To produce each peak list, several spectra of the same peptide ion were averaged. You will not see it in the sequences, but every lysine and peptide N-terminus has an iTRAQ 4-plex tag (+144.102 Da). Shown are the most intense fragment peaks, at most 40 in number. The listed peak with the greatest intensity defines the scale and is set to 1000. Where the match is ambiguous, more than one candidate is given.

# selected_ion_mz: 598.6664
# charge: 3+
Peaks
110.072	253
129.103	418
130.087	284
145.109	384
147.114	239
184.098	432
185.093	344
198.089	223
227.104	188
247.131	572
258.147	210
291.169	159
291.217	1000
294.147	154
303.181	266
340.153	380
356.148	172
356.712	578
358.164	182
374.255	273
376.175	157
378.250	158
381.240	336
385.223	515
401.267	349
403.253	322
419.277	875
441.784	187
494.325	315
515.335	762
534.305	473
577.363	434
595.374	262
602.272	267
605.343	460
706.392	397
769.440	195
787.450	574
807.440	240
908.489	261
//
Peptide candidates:
1. SAVINTGVTTTADQK, probability 99%
Modified residues: only the fixed ones; Monoisotopic mass: 1792.9774 Da; Matched intensity: 47%; Bond coverage: 10 of 14; Order not shown by the fragments: S1-A2, V3-I4, N5-G7
Annotation: 145.109 cleaved tag | 258.147 internal TGV | 291.217 y(1) | 303.181 b(2) | 374.255 a(3) | 401.267 y(2)-H2O | 419.277 y(2) | 515.335 b(4) | 534.305 y(3) | 605.343 y(4) | 706.392 y(5) | 769.440 b(7)-H2O | 787.450 b(7) | 807.440 y(6) | 908.489 y(7)

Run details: Organism: Plasmodium falciparum. Precursors were fragmented using HCD.